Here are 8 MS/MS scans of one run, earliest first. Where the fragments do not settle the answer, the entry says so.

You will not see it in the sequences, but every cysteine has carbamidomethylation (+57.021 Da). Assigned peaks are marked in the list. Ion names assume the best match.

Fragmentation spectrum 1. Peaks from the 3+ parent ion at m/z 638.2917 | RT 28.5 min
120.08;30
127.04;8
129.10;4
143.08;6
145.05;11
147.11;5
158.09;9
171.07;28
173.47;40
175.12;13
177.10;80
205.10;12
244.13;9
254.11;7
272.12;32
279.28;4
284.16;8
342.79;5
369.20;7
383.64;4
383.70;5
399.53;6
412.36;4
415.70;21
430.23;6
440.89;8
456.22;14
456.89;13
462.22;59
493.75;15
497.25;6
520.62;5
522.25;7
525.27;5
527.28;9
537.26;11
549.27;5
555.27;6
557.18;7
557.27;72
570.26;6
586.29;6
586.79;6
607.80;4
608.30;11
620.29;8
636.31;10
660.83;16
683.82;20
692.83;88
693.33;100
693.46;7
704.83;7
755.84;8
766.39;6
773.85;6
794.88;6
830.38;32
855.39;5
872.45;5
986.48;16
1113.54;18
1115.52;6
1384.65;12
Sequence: unassigned

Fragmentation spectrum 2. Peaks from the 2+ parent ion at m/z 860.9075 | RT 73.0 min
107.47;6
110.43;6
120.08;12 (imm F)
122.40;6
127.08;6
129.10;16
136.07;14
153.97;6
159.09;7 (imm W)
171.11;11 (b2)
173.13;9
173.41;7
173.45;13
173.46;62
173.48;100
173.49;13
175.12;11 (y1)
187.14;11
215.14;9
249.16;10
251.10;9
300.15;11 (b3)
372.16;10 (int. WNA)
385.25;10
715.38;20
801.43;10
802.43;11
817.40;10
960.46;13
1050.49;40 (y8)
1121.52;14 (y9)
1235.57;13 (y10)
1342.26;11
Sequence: VAEWNAPCEFIQTR, probability 90%
PTMs: only the fixed ones | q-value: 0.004

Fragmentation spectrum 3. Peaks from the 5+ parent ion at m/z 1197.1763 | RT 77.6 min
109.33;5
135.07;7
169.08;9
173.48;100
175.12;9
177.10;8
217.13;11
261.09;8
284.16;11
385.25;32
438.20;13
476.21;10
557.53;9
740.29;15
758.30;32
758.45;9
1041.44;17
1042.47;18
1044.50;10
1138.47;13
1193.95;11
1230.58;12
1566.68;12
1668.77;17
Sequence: unassigned

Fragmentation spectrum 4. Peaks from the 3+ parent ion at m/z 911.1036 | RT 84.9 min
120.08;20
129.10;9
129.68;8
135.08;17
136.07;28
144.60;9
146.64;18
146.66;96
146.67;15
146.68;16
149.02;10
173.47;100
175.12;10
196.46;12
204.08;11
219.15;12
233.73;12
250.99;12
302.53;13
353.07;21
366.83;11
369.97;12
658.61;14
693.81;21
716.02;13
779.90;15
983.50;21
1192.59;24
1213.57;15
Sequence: none found

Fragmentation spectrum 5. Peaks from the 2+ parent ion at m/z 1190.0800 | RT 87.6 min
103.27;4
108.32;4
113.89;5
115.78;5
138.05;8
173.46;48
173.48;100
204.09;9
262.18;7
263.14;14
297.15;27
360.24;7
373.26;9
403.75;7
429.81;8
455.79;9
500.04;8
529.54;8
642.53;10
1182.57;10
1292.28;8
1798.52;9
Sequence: no peptide assigned

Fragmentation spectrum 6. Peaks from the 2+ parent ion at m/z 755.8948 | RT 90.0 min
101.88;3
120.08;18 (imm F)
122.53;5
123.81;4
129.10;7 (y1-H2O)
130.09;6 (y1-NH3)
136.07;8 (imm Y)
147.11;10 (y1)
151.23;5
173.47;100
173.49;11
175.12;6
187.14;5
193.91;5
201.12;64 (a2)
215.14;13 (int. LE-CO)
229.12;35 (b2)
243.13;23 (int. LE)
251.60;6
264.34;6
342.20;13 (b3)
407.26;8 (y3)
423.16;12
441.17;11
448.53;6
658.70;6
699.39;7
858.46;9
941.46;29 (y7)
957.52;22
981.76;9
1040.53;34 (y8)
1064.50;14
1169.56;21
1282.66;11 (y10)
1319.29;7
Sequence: DILEVDQYQFLK, probability 95%
PTMs: none | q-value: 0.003 | Protein: protein-tyrosine-phosphatase (H4Q32_000307, A0ABQ8LJF7) | Location: 1020-1031

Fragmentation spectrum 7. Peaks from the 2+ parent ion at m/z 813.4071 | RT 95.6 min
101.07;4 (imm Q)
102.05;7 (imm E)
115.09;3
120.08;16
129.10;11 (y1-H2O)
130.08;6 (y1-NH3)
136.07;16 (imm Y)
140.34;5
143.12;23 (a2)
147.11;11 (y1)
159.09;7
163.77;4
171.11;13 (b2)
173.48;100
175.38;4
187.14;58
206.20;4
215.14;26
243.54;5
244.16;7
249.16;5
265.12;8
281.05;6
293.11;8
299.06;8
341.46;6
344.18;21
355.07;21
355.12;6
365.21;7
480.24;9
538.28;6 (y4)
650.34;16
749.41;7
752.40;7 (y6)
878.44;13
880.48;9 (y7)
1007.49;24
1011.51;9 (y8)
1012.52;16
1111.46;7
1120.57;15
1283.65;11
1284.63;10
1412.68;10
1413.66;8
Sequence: GLEDSIMQTIEYVK, probability 90%
PTMs: none | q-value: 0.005 | Protein: Epoxide hydrolase (ROHU_030645, A0A498LYU7) | Location: 2-15

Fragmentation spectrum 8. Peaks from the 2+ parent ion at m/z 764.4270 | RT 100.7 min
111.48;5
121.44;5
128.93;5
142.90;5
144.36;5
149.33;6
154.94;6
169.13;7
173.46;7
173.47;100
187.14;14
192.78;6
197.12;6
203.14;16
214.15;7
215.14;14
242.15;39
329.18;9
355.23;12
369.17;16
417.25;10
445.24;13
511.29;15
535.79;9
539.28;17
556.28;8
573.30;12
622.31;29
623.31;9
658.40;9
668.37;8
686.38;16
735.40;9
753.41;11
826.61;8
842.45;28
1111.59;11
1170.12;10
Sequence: no confident match

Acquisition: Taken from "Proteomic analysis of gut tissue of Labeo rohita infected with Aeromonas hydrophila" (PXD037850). Sample organism: Labeo rohita. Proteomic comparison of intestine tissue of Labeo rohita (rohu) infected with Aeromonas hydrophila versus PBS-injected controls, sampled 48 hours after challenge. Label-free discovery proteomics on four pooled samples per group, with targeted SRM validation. Recorded for this sample: material: intestine tissue; treatment: vehicle (PBS injection); time: 48 hours post infection. The protein sample was treated with trypsin for digestion. Setup: Orbitrap Fusion, HCD.